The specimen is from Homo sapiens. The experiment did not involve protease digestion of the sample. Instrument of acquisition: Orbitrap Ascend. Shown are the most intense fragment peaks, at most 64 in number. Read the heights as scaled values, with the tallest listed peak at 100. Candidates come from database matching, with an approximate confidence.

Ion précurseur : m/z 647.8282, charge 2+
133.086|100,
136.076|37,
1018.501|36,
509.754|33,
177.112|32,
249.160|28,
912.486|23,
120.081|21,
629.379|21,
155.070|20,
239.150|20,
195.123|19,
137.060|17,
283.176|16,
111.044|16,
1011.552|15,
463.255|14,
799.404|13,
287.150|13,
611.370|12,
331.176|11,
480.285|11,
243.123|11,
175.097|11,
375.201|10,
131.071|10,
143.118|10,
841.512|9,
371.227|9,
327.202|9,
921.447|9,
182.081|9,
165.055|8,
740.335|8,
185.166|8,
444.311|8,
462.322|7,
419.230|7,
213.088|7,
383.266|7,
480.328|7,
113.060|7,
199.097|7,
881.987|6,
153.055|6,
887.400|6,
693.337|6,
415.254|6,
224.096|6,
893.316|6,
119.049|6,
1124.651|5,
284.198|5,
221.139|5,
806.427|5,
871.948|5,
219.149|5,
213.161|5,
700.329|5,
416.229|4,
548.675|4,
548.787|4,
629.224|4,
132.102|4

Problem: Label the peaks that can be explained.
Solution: [(132.102, "y1"), (416.229, "y3"), (693.337, "y5"), (806.427, "y6"), (921.447, "y7"), (1018.501, "y8"), (509.754, "y8^2"), (249.160, "a2"), (740.335, "int. PDLYNH"), (120.081, "Imm-F"), (136.076, "Imm-Y")]

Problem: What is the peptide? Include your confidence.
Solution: YIPDLYNHFL (0.99)

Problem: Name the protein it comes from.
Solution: Rab GTPase-activating protein 1 (RABGAP1, Q9Y3P9), residues 705 to 714.

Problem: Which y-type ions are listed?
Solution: y1, y3, y5, y6, y7 and y8.

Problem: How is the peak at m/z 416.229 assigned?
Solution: m/z 416.229 = y3; the last 3 residues (HFL), charge 1+.